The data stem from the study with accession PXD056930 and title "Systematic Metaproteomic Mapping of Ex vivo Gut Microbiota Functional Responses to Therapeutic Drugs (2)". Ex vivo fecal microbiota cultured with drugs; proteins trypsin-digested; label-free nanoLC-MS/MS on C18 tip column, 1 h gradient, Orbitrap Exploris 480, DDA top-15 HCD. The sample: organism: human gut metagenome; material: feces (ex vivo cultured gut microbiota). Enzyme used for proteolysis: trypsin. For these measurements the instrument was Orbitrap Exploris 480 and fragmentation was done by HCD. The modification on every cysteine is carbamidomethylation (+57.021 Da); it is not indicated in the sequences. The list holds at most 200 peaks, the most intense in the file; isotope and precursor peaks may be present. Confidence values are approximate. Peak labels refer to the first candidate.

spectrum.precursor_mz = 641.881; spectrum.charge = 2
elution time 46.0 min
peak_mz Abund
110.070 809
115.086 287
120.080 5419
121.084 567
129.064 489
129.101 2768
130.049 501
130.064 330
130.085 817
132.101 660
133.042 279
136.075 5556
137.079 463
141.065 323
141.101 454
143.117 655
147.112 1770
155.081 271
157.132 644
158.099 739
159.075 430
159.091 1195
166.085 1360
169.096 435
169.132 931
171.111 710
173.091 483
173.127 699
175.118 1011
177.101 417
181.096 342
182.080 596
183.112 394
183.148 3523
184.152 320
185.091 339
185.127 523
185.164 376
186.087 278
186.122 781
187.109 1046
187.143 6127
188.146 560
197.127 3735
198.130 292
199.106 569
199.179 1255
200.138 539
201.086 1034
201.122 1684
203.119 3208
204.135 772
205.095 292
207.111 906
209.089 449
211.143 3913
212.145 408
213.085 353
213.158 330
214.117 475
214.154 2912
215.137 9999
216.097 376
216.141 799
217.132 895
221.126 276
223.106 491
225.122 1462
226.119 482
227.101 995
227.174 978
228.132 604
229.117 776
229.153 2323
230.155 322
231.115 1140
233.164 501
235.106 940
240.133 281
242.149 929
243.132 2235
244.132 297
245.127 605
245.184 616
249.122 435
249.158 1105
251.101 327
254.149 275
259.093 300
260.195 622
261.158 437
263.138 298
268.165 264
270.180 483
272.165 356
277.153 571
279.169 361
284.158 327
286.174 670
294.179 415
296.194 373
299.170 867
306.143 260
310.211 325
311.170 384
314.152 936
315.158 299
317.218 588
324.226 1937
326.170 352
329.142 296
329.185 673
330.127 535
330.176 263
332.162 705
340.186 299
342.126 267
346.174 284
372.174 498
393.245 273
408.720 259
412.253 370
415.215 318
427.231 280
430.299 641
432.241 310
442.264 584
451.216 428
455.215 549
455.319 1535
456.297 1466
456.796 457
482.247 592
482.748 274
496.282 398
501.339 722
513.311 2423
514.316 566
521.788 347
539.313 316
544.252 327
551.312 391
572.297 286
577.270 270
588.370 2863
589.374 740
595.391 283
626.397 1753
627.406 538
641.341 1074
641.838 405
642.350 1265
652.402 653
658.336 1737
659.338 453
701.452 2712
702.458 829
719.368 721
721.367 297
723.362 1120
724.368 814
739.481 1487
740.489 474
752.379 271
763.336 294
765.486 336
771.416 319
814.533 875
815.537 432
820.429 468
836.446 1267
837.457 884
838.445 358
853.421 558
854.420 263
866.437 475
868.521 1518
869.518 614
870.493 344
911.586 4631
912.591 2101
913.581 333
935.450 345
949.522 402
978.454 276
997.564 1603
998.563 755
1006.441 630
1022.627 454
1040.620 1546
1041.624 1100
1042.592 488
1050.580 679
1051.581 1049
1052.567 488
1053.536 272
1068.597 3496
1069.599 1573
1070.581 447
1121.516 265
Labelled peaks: 147.112 [y(1) +K]; 260.195 [y(2) +I]; 430.299 [y(4) +GL]; 501.339 [y(5) +A]; 588.370 [y(6) +S]; 701.452 [y(7) +L]; 814.533 [y(8) +L]; 911.586 [y(9) +P]; 456.297 [y(9) 2+]; 1040.620 [y(10) +E]; 243.132 [b(2) +EI]; 372.174 [b(3) +E]; 129.101 [y(1)-H2O]; 130.085 [y(1)-NH3]; 286.174 [y(6)-NH3 2+]; 1022.627 [y(10)-H2O]; 225.122 [b(2)-H2O]; 451.216 [b(4)-H2O]; 215.137 [a(2)]; 216.097 [int SAG]; 242.149 [int AGL]; 324.226 [int PLL]; 340.186 [int IEP]; 539.313 [int PLLSAG]; 216.141 [a(2) 13C]; 456.796 [y(9) 2+ 13C]; 589.374 [y(6) 13C]; 702.458 [y(7) 13C]; 815.537 [y(8) 13C]; 912.591 [y(9) 13C]; 1041.624 [y(10) 13C]
Likeliest peptide: EIEPLLSAGLIK
Confidence: firm
Other contenders: none close
Monoisotopic mass: 1281.7544 Da
Explained intensity: 26%
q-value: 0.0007
Neutral mass: 1281.747 Da
Residues the ladder does not order: E1-I2, G9-L10